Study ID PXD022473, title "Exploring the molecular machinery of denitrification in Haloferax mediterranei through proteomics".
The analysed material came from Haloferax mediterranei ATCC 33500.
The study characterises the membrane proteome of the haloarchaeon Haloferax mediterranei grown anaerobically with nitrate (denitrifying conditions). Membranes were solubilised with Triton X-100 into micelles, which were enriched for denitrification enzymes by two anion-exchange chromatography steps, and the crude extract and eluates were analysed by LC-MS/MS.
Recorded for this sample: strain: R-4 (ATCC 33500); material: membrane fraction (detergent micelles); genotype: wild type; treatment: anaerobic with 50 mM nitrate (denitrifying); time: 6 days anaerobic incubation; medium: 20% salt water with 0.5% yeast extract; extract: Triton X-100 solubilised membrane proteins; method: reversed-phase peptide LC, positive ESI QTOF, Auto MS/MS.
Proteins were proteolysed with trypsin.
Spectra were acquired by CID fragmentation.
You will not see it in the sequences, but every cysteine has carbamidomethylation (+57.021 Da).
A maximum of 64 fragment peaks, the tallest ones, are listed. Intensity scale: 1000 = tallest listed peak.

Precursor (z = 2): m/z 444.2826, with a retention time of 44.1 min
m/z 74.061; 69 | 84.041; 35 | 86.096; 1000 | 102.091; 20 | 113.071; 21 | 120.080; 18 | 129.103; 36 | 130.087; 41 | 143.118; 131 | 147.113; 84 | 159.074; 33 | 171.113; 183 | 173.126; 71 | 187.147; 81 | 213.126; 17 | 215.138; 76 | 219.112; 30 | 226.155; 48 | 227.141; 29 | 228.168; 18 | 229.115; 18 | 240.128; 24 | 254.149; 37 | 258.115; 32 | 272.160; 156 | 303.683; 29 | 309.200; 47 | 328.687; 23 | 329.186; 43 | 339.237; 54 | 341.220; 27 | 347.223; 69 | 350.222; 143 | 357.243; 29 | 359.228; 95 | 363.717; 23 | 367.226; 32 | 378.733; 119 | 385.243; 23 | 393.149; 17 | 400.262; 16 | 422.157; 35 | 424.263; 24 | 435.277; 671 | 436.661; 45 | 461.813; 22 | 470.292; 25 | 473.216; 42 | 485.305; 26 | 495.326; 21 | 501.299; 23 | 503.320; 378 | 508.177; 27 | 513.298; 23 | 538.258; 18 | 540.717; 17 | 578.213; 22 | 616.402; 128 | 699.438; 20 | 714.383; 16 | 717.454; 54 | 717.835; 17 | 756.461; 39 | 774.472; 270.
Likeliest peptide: LGTIGVTVK
Est. probability: 99%
Next best: none in contention
Mods: none
Monoisotopic mass: 886.5488 Da
Error: +2.1 ppm
Matched intensity: 77%
Backbone bonds with an ion: 6 of 8
Source protein: Small ribosomal subunit protein uS3 (rps3P, I3R7Q3)
Species: Haloferax mediterranei
Measured neutral mass: 886.551 Da
Residues the ladder does not order: G5-V6, T7-V8
Peak labels: T immonium at 74.061, L/I immonium at 86.096, y1-H2O at 129.103, y1-NH3 at 130.087, a2 at 143.118, y1 at 147.113, internal GT at 159.074, b2 at 171.113, y4-NH3^2 at 215.138, b3-H2O at 254.149, b3 at 272.160, y3 at 347.223, y7-H2O^2 at 350.222, y7^2 at 359.228, y8-H2O^2 at 378.733, b4 at 385.243, b5-H2O at 424.263, prec-H2O^2 at 435.277, y5-H2O at 485.305, y5 at 503.320, y6 at 616.402, y7-H2O at 699.438, y7 at 717.454, y8-H2O at 756.461, y8 at 774.472